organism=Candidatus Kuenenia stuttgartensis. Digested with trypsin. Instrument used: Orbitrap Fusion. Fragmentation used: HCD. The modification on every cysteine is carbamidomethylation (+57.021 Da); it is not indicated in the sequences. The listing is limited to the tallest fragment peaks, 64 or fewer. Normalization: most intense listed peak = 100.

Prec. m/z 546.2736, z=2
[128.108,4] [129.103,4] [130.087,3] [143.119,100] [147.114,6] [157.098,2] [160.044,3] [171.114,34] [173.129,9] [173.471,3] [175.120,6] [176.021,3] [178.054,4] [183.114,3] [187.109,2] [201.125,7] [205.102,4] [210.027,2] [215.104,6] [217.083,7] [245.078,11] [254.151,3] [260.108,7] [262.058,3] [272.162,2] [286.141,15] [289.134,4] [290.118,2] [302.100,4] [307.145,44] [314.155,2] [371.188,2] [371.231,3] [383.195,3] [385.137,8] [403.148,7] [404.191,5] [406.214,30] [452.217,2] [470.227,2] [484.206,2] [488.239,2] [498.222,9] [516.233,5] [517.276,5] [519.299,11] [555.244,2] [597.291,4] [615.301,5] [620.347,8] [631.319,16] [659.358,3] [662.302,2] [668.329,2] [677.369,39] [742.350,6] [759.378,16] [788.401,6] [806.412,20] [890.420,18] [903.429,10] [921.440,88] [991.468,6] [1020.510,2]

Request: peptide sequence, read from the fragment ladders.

In neutral form, the 2+ precursor at m/z 546.2736 has a mass of 1090.533 Da.

y series, C-terminal end first, starting from the mass of water plus a proton (19.018):
y1 147.114: +128.096 = K
y2 307.145: +160.031 = C(+57.02)
y3 406.214: +99.069 = V
y4 519.299: +113.085 = L/I
y5 620.347: +101.048 = T
y6 677.369: +57.022 = G
y7 806.412: +129.043 = E
y8 921.440: +115.028 = D
y9 1020.510: +99.070 = V
From: last y ion; to: whole peptide (MH+); difference: 71.03 = A

b series, N-terminal residue first, counted from a proton (1.007):
b2 171.114: +170.107 = maybe A + V, or G + L/I; order not shown
b3 286.141: +115.027 = D

The matching peptide is AVDEGTIVCK; 1090.533 Da is its calculated mass. Note that the steps do not separate L from I.

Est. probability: 0.99
Assignments:
  143.119 a2
  921.440 y8
  307.145 y2
  677.369 y6
  171.114 b2
  406.214 y3
  806.412 y7
  286.141 b3
  245.078 int DE
  519.299 y4
  903.429 y8-H2O
  620.347 y5
  217.083 int DE-CO
  403.148 int DEGT
  260.108 int VC
  788.401 y7-H2O
  147.114 y1
  215.104 int VD
  289.134 y2-H2O
  302.100 int DEG
  129.103 y1-H2O
  659.358 y6-H2O
  254.151 int GTI-H2O
  130.087 y1-NH3
  371.231 int GTIV
  272.162 int GTI
  1020.510 y9
  290.118 y2-NH3
  452.217 y8-H2O^2+
  187.109 int VD-CO
  555.244 b6-H2O
  668.329 b7-H2O